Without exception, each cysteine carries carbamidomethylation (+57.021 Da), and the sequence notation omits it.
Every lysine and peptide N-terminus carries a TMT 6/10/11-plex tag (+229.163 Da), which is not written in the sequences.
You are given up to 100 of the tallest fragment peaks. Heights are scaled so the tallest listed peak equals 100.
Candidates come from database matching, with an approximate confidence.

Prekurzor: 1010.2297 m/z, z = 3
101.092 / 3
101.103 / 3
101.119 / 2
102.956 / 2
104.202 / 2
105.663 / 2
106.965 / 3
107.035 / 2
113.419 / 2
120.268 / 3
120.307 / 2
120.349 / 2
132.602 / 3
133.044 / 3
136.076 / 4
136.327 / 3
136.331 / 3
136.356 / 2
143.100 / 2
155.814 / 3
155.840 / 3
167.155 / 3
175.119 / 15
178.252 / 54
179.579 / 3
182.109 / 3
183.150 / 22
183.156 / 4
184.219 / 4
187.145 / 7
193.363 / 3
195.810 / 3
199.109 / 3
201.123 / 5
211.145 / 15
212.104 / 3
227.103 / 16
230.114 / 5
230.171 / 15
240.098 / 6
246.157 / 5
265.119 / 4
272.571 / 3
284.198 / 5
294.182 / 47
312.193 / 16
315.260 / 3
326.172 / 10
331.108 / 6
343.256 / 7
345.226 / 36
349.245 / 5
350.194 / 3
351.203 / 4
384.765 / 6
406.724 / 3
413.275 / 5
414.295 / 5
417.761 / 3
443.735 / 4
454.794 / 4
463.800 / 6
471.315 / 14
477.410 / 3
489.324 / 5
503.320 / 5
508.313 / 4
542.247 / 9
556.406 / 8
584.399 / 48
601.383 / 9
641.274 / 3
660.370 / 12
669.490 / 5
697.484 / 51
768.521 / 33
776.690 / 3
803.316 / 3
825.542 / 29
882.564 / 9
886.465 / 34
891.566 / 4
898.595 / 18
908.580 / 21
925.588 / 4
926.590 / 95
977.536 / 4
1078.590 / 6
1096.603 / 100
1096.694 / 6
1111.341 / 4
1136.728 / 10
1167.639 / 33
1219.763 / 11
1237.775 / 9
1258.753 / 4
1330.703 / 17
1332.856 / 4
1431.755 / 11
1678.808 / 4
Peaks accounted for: 175.119 = y1 | 246.157 = y2 | 345.226 = y3 | 660.370 = y6 | 886.465 = y8 | 443.735 = y8^2+ | 1096.603 = y10 | 1167.639 = y11 | 1330.703 = y12 | 1431.755 = y13 | 1678.808 = y15 | 343.256 = b1 | 414.295 = b2 | 471.315 = b3 | 584.399 = b4 | 697.484 = b5 | 768.521 = b6 | 825.542 = b7 | 926.590 = b8 | 1136.728 = b10 | 1237.775 = b11 | 1078.590 = y10-18 | 908.580 = b8-18 | 1219.763 = b11-18 | 1332.856 = b12-18 | 315.260 = a1 | 556.406 = a4 | 669.490 = a5 | 898.595 = a8 | 183.150 = internal PL-28 | 199.109 = internal TP | 201.123 = internal IS | 211.145 = internal PL | 212.104 = internal AGT-18 | 227.103 = internal PE | 230.114 = internal AGT | 265.119 = internal TY | 284.198 = internal GLI | 294.182 = internal TPL-18 | 312.193 = internal TPL | 326.172 = internal PEV | 542.247 = internal PEVTD | 133.044 = imm. C(cam) | 136.076 = imm. Y | 230.171 = intact tag
First choice: IAGLIAGTPLTISCTYAPLPEVTDVAR
P(correct): 99%
PTMs: only the fixed ones; Elemental formula: C133[13C]4H227N32[15N]O41S; Mass error: +5.1 ppm; Intensity explained: 77%; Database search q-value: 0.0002; Protein match: Phage-like element pbsx protein XkdK (Dhaf_4803, B8FZ46); Organism: Desulfitobacterium hafniense

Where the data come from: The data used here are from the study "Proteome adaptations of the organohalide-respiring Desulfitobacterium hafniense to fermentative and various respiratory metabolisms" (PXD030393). Sample origin: Desulfitobacterium hafniense DCB-2. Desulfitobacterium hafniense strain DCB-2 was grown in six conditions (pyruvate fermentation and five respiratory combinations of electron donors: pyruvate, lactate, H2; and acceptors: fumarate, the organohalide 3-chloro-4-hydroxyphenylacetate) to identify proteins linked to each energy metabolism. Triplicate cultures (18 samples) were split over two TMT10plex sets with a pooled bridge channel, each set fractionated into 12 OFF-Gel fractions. Sample conditions: strain: DCB-2; material: cells; extract: OFF-Gel peptide fraction; fraction: 02. Proteins were cut into peptides with trypsin. Which instrument and fragmentation? Orbitrap Fusion Lumos and HCD.